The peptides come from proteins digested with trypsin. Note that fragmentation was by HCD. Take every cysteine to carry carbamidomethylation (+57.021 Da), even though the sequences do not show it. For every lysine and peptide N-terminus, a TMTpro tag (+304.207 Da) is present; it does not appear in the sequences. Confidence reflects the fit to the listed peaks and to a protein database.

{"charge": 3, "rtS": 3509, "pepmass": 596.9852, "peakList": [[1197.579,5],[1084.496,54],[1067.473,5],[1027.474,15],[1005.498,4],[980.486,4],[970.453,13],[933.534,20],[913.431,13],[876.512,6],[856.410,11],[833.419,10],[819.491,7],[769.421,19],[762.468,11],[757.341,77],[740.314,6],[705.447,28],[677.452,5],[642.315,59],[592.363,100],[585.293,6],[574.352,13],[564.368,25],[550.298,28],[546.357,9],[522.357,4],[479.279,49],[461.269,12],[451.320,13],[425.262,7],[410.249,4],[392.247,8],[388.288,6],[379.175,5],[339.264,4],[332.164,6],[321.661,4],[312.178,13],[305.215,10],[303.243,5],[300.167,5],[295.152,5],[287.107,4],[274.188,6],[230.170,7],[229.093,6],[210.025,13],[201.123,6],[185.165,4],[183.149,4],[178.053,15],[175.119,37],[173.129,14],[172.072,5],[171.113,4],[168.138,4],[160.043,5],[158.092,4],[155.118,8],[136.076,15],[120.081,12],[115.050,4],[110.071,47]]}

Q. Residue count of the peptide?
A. Number of residues: 15.

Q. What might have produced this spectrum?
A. SSLLGGGGVDGCIHR (confidence 99%)

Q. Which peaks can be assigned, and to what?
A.
imm H: 110.071
GG internal: 115.050
y1-NH3: 158.092
LG internal: 171.113
GGG internal: 172.072
SL-CO internal: 173.129
y1: 175.119
SL internal: 201.123
GGGG internal: 229.093
y2-NH3: 295.152
cleaved tag: 305.215
y2: 312.178
y5(2+): 321.661
y6(2+): 379.175
b1: 392.247
y3: 425.262
b2-H2O: 461.269
b2: 479.279
a3: 564.368
b3-H2O: 574.352
y4: 585.293
b3: 592.363
y5: 642.315
a4: 677.452
b4: 705.447
y6-NH3: 740.314
y6: 757.341
b5: 762.468
b6: 819.491
y7: 856.410
b7: 876.512
y8: 913.431
b8: 933.534
y9: 970.453
y10: 1027.474
y11-NH3: 1067.473
y11: 1084.496
y12: 1197.579

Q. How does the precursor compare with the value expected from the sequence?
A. Expected m/z 596.9830; deviation +3.6 ppm.

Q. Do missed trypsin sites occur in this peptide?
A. No site was missed.